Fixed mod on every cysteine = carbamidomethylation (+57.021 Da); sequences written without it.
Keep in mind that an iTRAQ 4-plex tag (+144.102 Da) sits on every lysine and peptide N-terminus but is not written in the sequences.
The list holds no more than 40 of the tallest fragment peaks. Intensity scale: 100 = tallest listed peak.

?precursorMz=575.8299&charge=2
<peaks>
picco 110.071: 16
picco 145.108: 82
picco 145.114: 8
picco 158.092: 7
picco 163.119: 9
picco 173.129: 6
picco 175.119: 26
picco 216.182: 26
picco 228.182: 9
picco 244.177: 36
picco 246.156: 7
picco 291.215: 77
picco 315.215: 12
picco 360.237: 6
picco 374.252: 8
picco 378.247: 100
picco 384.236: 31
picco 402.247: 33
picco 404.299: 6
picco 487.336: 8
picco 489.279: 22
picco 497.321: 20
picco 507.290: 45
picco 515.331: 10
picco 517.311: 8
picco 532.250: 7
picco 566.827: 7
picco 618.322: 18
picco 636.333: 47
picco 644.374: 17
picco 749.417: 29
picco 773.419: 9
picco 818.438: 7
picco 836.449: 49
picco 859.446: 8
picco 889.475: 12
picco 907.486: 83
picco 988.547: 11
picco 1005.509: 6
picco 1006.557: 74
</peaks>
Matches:
1. VASLEESK (99%)
Formula: C44[13C]6H87N11[15N]2O17
Calculated mass: 1149.6485 Da
Matched intensity: 79%
Species: Mus musculus
Precursor neutral mass: 1149.645 Da
Order not fixed by the main ion series: none
Labelled peaks:
145.108: whole tag
216.182: a1
244.177: b1
291.215: y1
315.215: b2
360.237: y2-H2O
374.252: a3
378.247: y2
384.236: b3-H2O
402.247: b3
487.336: a4
489.279: y3-H2O
497.321: b4-H2O
507.290: y3
515.331: b4
566.827: precursor-H2O^2
618.322: y4-H2O
636.333: y4
644.374: b5
749.417: y5
773.419: b6
818.438: y6-H2O
836.449: y6
889.475: y7-H2O
907.486: y7

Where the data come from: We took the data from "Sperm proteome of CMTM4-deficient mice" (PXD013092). The sample analysed here came from Mus musculus. Sample conditions: material: sperm; itraq mix: Cmtm4 knockout and wild type. The digestion used trypsin. Spectra from Q Exactive.